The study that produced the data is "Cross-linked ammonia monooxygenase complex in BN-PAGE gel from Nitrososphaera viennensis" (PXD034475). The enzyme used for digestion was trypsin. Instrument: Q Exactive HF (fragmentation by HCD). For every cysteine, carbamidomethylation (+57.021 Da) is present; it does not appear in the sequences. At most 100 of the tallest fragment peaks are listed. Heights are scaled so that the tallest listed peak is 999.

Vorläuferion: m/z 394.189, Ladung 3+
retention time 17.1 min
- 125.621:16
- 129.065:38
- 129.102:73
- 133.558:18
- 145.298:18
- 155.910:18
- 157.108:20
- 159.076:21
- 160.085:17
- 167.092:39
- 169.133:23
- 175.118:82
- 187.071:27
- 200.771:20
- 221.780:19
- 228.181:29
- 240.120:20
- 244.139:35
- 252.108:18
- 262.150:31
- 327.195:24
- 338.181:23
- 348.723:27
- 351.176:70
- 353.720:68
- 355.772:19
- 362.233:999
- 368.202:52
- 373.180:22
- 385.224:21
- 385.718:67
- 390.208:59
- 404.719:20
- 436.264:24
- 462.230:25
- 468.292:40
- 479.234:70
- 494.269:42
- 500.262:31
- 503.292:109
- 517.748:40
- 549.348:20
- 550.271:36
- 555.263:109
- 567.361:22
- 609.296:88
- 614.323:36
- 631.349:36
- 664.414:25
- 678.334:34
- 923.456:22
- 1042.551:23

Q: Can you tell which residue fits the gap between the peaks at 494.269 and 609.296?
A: Gap 115.027: aspartate (D), residue mass 115.027.

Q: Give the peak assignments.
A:
129.065  b2
157.108  y1-H2O
175.118  y1
338.181  y2
404.719  y7++
462.230  y8++
494.269  y4
517.748  y9-H2O++
555.263  y10++
609.296  y5
923.456  y8

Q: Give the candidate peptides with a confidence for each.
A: AGEDAKDGVYR
Certainty: 0.99

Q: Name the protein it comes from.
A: Blue (type 1) copper domain-containing protein (NVIE_018590, A0A060HHP0), residues 244 to 254.

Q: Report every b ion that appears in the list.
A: b2.